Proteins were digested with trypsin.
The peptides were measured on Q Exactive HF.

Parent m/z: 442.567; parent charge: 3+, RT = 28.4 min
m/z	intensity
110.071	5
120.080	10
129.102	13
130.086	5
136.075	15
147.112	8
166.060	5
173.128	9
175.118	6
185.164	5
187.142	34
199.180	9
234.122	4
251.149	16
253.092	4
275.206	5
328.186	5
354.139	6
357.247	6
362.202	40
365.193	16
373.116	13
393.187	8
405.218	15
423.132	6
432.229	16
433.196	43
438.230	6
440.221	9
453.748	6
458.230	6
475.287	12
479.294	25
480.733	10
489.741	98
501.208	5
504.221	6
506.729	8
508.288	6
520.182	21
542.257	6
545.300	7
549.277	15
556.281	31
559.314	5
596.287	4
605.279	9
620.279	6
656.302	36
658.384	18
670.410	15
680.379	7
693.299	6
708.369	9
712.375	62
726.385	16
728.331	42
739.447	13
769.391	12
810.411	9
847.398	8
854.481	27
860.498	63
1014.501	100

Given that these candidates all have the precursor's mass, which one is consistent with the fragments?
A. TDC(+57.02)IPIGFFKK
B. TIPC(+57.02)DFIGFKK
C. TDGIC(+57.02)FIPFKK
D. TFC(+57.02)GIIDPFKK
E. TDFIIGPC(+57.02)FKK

B. b and y ions with a match: 3 for A, 8 for B, 2 for C, 2 for D and 2 for E.

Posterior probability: 0.99
Peak identities: 120.080 is imm F; 129.102 is y1-H2O; 130.086 is y1-NH3; 147.112 is y1; 187.142 is a2; 275.206 is y2; 373.116 is int. PC(+57.02)D; 423.132 is int. C(+57.02)DF; 479.294 is y4; 520.182 is int. PC(+57.02)DF; 556.281 is y9^2; 739.447 is y6; 847.398 is b7; 854.481 is y7; 1014.501 is y8